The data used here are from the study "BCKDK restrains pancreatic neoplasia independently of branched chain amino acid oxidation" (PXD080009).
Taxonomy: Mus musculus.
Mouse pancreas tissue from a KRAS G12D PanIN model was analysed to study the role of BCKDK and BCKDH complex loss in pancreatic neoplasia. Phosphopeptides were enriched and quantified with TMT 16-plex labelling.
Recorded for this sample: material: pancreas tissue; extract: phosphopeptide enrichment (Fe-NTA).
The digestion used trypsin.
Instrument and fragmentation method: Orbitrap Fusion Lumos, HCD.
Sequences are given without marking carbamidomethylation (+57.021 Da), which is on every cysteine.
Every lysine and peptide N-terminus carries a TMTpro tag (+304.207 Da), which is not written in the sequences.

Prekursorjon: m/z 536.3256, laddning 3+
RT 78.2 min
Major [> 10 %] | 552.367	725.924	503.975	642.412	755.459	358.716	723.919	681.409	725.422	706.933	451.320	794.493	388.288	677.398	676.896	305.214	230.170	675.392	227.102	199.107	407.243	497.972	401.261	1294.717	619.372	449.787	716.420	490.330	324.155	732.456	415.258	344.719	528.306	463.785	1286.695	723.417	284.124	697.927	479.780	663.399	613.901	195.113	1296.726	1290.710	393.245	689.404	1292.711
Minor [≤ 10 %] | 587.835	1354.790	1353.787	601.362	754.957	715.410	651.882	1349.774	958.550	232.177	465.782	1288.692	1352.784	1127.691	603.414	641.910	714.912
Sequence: LNSPLTPEK (confidence 0.85)
Modified residues: only the fixed ones
Molecular formula: C60[13C]14H125N13[15N]4O21
Monoisotopic mass: 1605.9587 Da
Error: -2.3 ppm
Share of listed intensity explained: 7%
Cleavages seen: 3 of 8
Source protein: Aldehyde oxidase 1 (Aox1, O54754)
Precursor neutral mass: 1605.955 Da
Assignments:
451.32	y1
305.21	tag ion
619.37	b3
716.42	b4
601.36	b3-H2O